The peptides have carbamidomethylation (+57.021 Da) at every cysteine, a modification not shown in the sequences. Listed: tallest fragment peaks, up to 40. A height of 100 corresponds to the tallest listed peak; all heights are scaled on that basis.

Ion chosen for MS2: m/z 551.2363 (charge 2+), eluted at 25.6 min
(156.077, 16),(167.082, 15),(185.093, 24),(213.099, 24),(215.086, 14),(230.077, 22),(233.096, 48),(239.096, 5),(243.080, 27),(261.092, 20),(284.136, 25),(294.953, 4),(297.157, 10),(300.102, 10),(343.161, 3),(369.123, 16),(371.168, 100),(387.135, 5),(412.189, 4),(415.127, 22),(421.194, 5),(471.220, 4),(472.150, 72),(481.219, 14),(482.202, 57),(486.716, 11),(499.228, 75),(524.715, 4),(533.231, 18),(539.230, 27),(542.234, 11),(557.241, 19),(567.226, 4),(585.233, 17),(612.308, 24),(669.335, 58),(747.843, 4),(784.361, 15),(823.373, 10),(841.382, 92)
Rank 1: EMGDGLQSAGH
Chance of being right: 0.99
Alternatives: none close
Mods: none | Chemical formula: C43H68N14O18S | Precursor mass error: +2.2 ppm | Bond coverage: 10 of 10 | Source protein: Sorting nexin-4 (SNX4, O95219) | Protein positions: 271-281 | Organism: Homo sapiens | Neutral mass: 1100.458 Da | Order not fixed by the main ion series: none
Marked peaks: {"156.077": "y1", "213.099": "y2", "284.136": "y3", "371.168": "y4", "499.228": "y5", "612.308": "y6", "669.335": "y7", "784.361": "y8", "841.382": "y9", "421.194": "y9^2", "486.716": "y10^2", "261.092": "b2", "481.219": "y5-18", "482.202": "y5-17", "823.373": "y9-18", "412.189": "y9-18^2", "243.080": "b2-18", "300.102": "b3-18", "415.127": "b4-18", "472.150": "b5-18", "585.233": "b6-18", "233.096": "a2", "542.234": "precursor-18^2", "230.077": "GDG internal", "343.161": "GDGL internal"}

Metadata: Sample origin: Homo sapiens. Dissociation method: HCD.